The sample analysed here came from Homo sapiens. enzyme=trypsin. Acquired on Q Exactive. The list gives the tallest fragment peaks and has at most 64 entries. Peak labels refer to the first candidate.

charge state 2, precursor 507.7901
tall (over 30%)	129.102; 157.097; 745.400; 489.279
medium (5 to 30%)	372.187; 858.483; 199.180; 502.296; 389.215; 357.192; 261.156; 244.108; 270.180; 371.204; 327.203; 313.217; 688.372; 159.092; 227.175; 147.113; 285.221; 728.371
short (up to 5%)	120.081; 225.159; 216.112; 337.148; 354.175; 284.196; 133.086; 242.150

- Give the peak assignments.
  147.113: y1
261.156: y2
389.215: y3
502.296: y4
688.372: y5
745.400: y6
858.483: y7
157.097: b1
270.180: b2
327.203: b3
371.204: y3-H2O
372.187: y3-NH3
728.371: y6-NH3
129.102: a1
216.112: int. GW-CO
242.150: int. IQ
244.108: int. GW
357.192: int. LGW
159.092: imm(W)

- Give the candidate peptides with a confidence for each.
  [+43.0058]-LLGWIQNK, 90%

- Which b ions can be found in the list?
  b1, b2 and b3.

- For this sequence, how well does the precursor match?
  The m/z should be 507.7902 in theory, so the error is -0.2 ppm.

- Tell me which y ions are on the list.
  y1, y2, y3, y4, y5, y6 and y7.

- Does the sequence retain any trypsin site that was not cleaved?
  Zero.